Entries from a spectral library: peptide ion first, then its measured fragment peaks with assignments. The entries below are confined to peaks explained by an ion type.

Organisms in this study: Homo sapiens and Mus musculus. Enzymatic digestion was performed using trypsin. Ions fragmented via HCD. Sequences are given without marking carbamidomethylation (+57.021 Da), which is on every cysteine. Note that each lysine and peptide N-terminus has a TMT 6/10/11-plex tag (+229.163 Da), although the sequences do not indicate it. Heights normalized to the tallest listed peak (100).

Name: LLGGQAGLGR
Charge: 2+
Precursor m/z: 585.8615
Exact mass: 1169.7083
mz=158.09 ab=13 annotation=y(1)-17
mz=175.12 ab=32 annotation=y(1)
mz=215.11 ab=13 annotation=y(2)-17
mz=230.17 ab=100 annotation=tag ion
mz=315.26 ab=24 annotation=a(1)
mz=343.25 ab=37 annotation=b(1)
mz=402.25 ab=5 annotation=y(4)
mz=456.34 ab=14 annotation=b(2)
mz=513.36 ab=6 annotation=b(3)
mz=570.38 ab=9 annotation=b(4)
mz=576.85 ab=5 annotation=precursor-18(2+)
mz=670.44 ab=5 annotation=a(5)
mz=698.44 ab=18 annotation=b(5)
mz=715.38 ab=25 annotation=y(8)
mz=769.47 ab=12 annotation=b(6)
mz=826.50 ab=25 annotation=b(7)
mz=828.47 ab=37 annotation=y(9)
Certainty: 0.99

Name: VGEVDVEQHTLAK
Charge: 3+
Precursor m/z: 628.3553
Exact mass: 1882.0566
mz=110.07 ab=78 annotation=imm. H
mz=221.10 ab=12 annotation=int(HT-18)
mz=230.17 ab=100 annotation=tag ion
mz=239.11 ab=9 annotation=int(HT)
mz=301.24 ab=22 annotation=a(1)
mz=329.24 ab=33 annotation=b(1)
mz=352.20 ab=33 annotation=int(HTL)
mz=376.28 ab=46 annotation=y(1)
mz=390.75 ab=14 annotation=y(5)-18(2+)
mz=447.31 ab=56 annotation=y(2)
mz=515.30 ab=29 annotation=b(3)
mz=560.40 ab=51 annotation=y(3)
mz=622.35 ab=7 annotation=precursor-18(3+)
mz=643.43 ab=7 annotation=y(4)-18
mz=653.34 ab=9 annotation=b(10)-18(2+)
mz=661.44 ab=62 annotation=y(4)
mz=662.34 ab=6 annotation=b(10)(2+)
mz=729.40 ab=91 annotation=b(5)
mz=798.50 ab=13 annotation=y(5)
mz=800.47 ab=6 annotation=a(6)
mz=828.46 ab=29 annotation=b(6)
mz=929.51 ab=7 annotation=a(7)
mz=957.50 ab=46 annotation=b(7)
mz=1057.56 ab=8 annotation=a(8)
mz=1085.56 ab=31 annotation=b(8)
Certainty: 0.90

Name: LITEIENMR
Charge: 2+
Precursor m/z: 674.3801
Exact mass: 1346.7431
mz=158.09 ab=8 annotation=y(1)-17
mz=175.12 ab=29 annotation=y(1)
mz=230.17 ab=100 annotation=tag ion
mz=246.09 ab=4 annotation=int(NM)
mz=289.13 ab=7 annotation=y(2)-17
mz=306.16 ab=5 annotation=y(2)
mz=315.26 ab=26 annotation=a(1)
mz=343.25 ab=46 annotation=b(1)
mz=403.17 ab=8 annotation=y(3)-17
mz=420.20 ab=21 annotation=y(3)
mz=428.34 ab=7 annotation=a(2)
mz=456.34 ab=21 annotation=b(2)
mz=557.38 ab=13 annotation=b(3)
mz=662.33 ab=19 annotation=y(5)
mz=665.38 ab=5 annotation=precursor-18(2+)
mz=686.43 ab=40 annotation=b(4)
mz=799.51 ab=26 annotation=b(5)
mz=892.42 ab=19 annotation=y(7)
mz=928.55 ab=21 annotation=b(6)
mz=1005.49 ab=35 annotation=y(8)
mz=1042.59 ab=11 annotation=b(7)
Certainty: 0.99

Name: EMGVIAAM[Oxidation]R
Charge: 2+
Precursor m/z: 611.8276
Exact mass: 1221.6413
mz=112.09 ab=2 annotation=imm. R-17
mz=158.09 ab=5 annotation=y(1)-17
mz=175.12 ab=20 annotation=y(1)
mz=230.17 ab=22 annotation=tag ion
mz=258.16 ab=1 annotation=y(2)-64
mz=288.14 ab=1 annotation=int(MGV)
mz=305.13 ab=1 annotation=y(2)-17
mz=331.22 ab=7 annotation=a(1)
mz=359.21 ab=9 annotation=b(1)
mz=400.23 ab=2 annotation=y(4)-64
mz=462.26 ab=1 annotation=a(2)
mz=490.25 ab=3 annotation=b(2)
mz=513.31 ab=4 annotation=y(5)-64
mz=547.28 ab=7 annotation=b(3)
mz=579.83 ab=100 annotation=precursor-64(2+)
mz=618.35 ab=8 annotation=a(4)
mz=646.34 ab=19 annotation=b(4)
mz=669.40 ab=5 annotation=y(7)-64
mz=731.43 ab=5 annotation=a(5)
mz=759.43 ab=11 annotation=b(5)
mz=800.44 ab=7 annotation=y(8)-64
mz=830.46 ab=10 annotation=b(6)
mz=901.50 ab=5 annotation=b(7)
Certainty: 0.99